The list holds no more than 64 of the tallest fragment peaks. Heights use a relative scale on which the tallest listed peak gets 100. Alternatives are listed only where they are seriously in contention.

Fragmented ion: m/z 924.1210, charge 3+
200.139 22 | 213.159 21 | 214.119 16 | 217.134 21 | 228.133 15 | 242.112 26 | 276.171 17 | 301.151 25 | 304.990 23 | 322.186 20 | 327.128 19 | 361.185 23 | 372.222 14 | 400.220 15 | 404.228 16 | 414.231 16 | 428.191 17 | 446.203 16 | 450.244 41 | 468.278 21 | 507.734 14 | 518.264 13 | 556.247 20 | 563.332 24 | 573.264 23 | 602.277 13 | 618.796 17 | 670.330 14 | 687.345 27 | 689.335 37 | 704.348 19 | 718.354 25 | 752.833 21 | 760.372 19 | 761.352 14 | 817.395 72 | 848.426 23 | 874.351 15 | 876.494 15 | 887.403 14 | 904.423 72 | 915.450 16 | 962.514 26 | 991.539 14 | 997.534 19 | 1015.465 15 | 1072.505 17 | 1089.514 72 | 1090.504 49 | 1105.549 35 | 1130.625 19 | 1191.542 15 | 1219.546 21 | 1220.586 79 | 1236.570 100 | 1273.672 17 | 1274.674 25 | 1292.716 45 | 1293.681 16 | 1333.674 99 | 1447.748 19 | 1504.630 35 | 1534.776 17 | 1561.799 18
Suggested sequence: SGPFGQIFKPDNFVFGQSGAGNNWAK - very high, 99%
Modified residues: none
Elemental formula: C128H180N34O36
Calculated monoisotopic mass: 2769.3299 Da
Precursor error: +4.0 ppm
Cleavages seen: 13 of 25
Precursor neutral mass: 2769.341 Da
Peak assignments: [(200.139, "y2-H2O"), (214.119, "a3"), (242.112, "b3"), (276.171, "internal-FK"), (327.128, "internal-PDN"), (361.185, "internal-NFV"), (404.228, "y3"), (428.191, "b5-H2O"), (446.203, "b5"), (507.734, "y10-H2O^2"), (518.264, "y4"), (556.247, "b6-H2O"), (573.264, "internal-PDNFV"), (618.796, "y12^2"), (670.330, "b7-NH3"), (687.345, "b7"), (689.335, "y6"), (718.354, "b13^2"), (760.372, "y7"), (817.395, "y8"), (887.403, "y9-NH3"), (904.423, "y9"), (962.514, "b9"), (1015.465, "y10-NH3"), (1089.514, "y11"), (1219.546, "y12-NH3"), (1236.570, "y12"), (1534.776, "b14")]

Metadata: Digested with trypsin. MS2 spectra: HCD, acquired on Q Exactive HF-X.